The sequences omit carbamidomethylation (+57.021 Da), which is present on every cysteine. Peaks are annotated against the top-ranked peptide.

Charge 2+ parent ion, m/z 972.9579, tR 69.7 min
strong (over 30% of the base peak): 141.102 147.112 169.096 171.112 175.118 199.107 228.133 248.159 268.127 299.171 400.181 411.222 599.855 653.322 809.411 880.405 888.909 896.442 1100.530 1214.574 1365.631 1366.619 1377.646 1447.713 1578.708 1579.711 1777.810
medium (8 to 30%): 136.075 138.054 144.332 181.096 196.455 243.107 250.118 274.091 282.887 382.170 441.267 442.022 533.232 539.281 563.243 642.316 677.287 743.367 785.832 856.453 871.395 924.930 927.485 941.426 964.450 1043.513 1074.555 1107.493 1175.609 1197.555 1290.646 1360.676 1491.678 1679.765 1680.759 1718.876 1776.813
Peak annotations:
ion	m/z
Imm-Y	136.075
a2	141.102
y1	147.112
b2	169.096
internal PT-CO	171.112
internal PT-H2O	181.096
internal PT	199.107
internal NQ	243.107
y2	248.159
internal PTSN	400.181
y3	411.222
y4	539.281
internal PTSNY	563.243
y5	653.322
internal PTSNYN	677.287
y7	809.411
y16++	888.909
y8	896.442
y9	1043.513
y10	1100.530
y11-NH3	1197.555
y11	1214.574
y12	1377.646
y13	1491.678
y14	1578.708
y14 isotope	1579.711
y15	1679.765
y15 isotope	1680.759
y16	1776.813
y16 isotope	1777.810
Proposed peptide: PAPTSNYNGFSGVNQYTK (confidence 98%)
Mods: none; Precursor error: -0.1 ppm; Explained intensity: 60%; Source protein: Zinc finger protein 185 with LIM domain (znf185, A0A671VRK1); Position in protein: 95-112; Observed mass: 1943.901 Da

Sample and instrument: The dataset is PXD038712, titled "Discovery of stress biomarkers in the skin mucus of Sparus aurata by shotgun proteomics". In terms of species, the sample is from Sparus aurata. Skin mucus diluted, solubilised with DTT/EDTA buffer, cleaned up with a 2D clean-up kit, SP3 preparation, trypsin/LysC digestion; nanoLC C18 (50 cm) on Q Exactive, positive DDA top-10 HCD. Sample details: material: skin mucus; treatment: hypoxia. Enzyme used for proteolysis: trypsin. Spectra from Q Exactive.